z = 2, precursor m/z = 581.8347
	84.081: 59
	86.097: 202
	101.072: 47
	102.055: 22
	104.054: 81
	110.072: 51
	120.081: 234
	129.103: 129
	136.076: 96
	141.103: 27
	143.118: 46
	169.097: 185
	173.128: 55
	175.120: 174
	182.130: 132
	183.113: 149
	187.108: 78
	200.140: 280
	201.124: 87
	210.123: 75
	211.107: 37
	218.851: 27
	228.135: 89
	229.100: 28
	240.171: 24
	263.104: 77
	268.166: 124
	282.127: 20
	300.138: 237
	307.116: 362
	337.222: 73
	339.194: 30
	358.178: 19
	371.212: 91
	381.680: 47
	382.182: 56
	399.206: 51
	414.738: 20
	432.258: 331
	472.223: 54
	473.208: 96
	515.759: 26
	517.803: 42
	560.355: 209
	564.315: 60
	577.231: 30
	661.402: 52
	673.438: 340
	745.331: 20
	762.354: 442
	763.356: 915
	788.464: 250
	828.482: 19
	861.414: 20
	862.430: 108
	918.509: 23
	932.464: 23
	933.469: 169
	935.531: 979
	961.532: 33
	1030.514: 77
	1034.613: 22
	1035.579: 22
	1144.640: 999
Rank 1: QVFDLKGSLR, 0.99
Modified residues: none; Molecular formula: C52H87N15O15; Calculated mass: 1161.6506 Da; Mass error: +3.6 ppm; Share of listed intensity explained: 40%; From protein: 1-phosphatidylinositol 3-phosphate 5-kinase (PIKFYVE, Q9Y2I7); Residues: 1948-1957; Protein's organism: Homo sapiens; Residues the ladder does not order: G7-L9
Peak assignments: 84.081 [imm. K-NH3]; 86.097 [imm. L/I]; 101.072 [a1]; 120.081 [imm. F]; 175.120 [y1]; 200.140 [a2]; 210.123 [b2-H2O]; 211.107 [b2-NH3]; 228.135 [b2]; 337.222 [y6++]; 358.178 [b3-NH3]; 432.258 [y4]; 472.223 [b4-H2O]; 473.208 [b4-NH3]; 517.803 [y9++]; 560.355 [y5]; 673.438 [y6]; 788.464 [y7]; 918.509 [y8-NH3]; 935.531 [y8]; 1034.613 [y9]

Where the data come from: The sample under study is from Homo sapiens. The sample: extract: MHC class I immunoprecipitated peptides. Note that the peptides were measured with no protease digestion. Recorded on orbitrap.